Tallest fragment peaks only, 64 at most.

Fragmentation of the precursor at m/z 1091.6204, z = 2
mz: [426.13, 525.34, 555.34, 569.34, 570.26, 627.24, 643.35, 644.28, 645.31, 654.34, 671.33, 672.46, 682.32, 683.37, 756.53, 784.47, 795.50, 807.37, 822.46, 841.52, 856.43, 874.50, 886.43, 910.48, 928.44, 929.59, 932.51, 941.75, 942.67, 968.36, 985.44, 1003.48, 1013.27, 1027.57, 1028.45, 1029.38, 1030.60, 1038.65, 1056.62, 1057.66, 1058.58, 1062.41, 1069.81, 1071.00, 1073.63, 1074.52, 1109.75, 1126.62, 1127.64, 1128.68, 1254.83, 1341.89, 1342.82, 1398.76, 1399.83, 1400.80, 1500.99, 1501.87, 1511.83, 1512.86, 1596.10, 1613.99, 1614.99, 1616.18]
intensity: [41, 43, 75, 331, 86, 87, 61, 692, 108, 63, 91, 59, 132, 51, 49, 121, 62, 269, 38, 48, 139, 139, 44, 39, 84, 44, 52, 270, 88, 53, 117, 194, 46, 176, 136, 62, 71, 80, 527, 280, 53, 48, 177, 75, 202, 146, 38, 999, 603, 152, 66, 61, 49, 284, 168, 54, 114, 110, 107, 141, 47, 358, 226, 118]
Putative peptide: KGDITGVIGSKPPHILPPEAR
How sure: very high, 99%
Modified residues: none; Elemental formula: C98H164N28O28; Calculated mass: 2181.2270 Da; Error: -0.3 ppm; Bonds covered: 11 of 20; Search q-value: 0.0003; From protein: Endoglucanase (HNR31_000514, A0A7V9Z474); Taxon: Thermaerobacillus caldiproteolyticus; Neutral mass: 2181.226 Da; Residues the ladder does not order: G2-D3, I4-V7, P17-R21
Fragment matches:
1126.62	y10
1127.64	y10 isotope
1056.62	b11
1613.99	b16
569.34	y5
1398.76	y13
1057.66	b11 isotope
941.75	y18^2+
1614.99	b16 isotope
1027.57	y20^2+
1399.83	y13 isotope
682.32	y6
784.47	b8
1500.99	b15
1501.87	b15 isotope
1511.83	y14
671.33	b7
570.26	y5 isotope
928.44	b10
1038.65	b11-H2O
555.34	b6-NH3
1254.83	y11
654.34	b7-NH3
795.50	y7
1341.89	y12
643.35	a7
932.51	y8
683.37	y6 isotope
1342.82	y12 isotope
841.52	b9
929.59	b10 isotope
910.48	b10-H2O
1109.75	y10-NH3

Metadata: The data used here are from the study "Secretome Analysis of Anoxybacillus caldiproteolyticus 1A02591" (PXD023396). The sample originates from Thermaerobacillus caldiproteolyticus. Protease used: trypsin. Spectra from LTQ Orbitrap Elite, fragmentation method CID. MS2 resolution: low (0.5 m/z tolerance).